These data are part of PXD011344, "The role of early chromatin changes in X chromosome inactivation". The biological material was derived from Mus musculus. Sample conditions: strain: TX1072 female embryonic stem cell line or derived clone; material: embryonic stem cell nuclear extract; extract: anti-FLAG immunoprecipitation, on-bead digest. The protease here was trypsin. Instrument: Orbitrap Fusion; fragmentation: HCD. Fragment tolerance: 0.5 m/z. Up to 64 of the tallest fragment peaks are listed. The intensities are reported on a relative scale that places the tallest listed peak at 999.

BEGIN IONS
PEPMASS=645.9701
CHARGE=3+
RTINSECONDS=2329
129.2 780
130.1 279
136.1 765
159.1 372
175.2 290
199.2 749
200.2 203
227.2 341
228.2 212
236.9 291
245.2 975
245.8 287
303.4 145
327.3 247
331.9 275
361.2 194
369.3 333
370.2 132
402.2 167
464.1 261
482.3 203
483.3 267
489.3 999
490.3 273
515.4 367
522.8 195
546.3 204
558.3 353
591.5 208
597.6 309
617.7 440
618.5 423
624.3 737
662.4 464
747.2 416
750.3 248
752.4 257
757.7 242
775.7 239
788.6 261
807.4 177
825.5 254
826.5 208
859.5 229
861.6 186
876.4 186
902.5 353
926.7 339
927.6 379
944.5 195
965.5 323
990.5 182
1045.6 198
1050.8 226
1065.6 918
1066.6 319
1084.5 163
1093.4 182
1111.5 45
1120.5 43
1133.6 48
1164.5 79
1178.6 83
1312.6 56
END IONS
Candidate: KGTDIM[Oxidation]YTGTLDC[Dioxidation]WRK
Chance of being right: 0.80
Close rivals: KGTDIM[Oxidation]YTGTLDCW[Dioxidation]RK [0.10]
Same sequence; the site is what is uncertain.
Source protein: ADP/ATP translocase 2 (Slc25a5, P51881)
Residues: 245-260
Identified fragments, taking the likeliest candidate: 129.2 -> y1-H2O | 136.1 -> imm. Y | 159.1 -> imm. W | 245.2 -> y3^2 | 303.4 -> y2 | 402.2 -> b4 | 464.1 -> b8^2 | 483.3 -> b9-H2O^2 | 489.3 -> y3 | 490.3 -> y3+i | 515.4 -> b5 | 624.3 -> y4 | 662.4 -> b6 | 807.4 -> b7-H2O | 825.5 -> b7 or y13^2 | 876.4 -> y14^2 | 965.5 -> b9-H2O | 1084.5 -> b10 | 1111.5 -> y9 | 1312.6 -> b12